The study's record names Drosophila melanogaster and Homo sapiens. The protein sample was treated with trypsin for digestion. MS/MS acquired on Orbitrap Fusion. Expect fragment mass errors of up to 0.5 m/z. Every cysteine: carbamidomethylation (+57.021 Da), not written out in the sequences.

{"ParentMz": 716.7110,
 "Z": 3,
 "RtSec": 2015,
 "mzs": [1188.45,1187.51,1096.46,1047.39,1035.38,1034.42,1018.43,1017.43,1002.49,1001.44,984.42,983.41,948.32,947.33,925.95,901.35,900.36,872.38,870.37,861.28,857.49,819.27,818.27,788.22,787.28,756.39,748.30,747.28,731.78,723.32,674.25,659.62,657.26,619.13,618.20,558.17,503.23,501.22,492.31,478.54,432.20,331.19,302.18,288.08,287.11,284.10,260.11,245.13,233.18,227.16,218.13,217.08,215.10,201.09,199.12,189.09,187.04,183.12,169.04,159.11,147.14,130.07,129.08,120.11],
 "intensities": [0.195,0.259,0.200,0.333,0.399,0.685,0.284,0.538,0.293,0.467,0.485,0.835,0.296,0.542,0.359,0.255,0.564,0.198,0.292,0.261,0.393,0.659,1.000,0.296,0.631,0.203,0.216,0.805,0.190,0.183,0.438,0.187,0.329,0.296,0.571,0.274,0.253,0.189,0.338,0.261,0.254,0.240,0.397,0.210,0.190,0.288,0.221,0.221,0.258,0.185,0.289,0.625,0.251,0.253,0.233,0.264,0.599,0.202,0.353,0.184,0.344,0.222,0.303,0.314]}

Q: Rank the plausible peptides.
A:
* LFFHELLTLSEAEDATLAK, very strong, 99%

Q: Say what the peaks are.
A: 147.14 (y1), 331.19 (y3), 432.20 (y4), 503.23 (y5), 618.20 (y6), 747.28 (y7), 818.27 (y8), 947.33 (y9), 1034.42 (y10), 674.25 (b5), 787.28 (b6), 900.36 (b7), 501.22 (b8++), 558.17 (b9++), 129.08 (y1-H2O), 983.41 (b8-H2O), 1096.46 (b9-H2O), 872.38 (a7), 1001.44 (b8 or b18++), 120.11 (immonium F), 619.13 (y6 M+1), 748.30 (y7 M+1), 788.22 (b6 M+1), 819.27 (y8 M+1), 901.35 (b7 M+1), 948.32 (y9 M+1), 984.42 (b8-H2O M+1), 1035.38 (y10 M+1)

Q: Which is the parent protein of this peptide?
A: Transcription-associated protein 1 (Nipped-A, Q8I8U7, Drosophila melanogaster), residues 1284 to 1302.

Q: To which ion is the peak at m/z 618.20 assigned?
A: mz=618.20; ion=y6; description=the last 6 residues (DATLAK), charge 1+

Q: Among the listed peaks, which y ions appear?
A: y1, y3, y4, y5, y6, y7, y8, y9 and y10.

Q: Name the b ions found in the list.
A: b5, b6, b7, b8 and b9.